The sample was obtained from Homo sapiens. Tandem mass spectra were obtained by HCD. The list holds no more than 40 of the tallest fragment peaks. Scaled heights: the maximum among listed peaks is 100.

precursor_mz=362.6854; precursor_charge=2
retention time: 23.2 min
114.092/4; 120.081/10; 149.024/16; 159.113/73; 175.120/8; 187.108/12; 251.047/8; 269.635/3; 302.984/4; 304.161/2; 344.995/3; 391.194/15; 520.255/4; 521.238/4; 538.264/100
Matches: {"SVFSER": "95%"}
Formula: C31H49N9O11; Monoisotopic mass: 723.3552 Da; Mass error: +1.5 ppm; Backbone bonds with an ion: 4 of 5; Measured neutral mass: 723.356 Da
Peak assignments: y(1) = 175.120, y(2) = 304.161, y(3) = 391.194, y(4) = 538.264, y(4)²⁺ = 269.635, b(2) = 187.108, y(4)-H2O = 520.255, y(4)-NH3 = 521.238, a(2) = 159.113, imm(F) = 120.081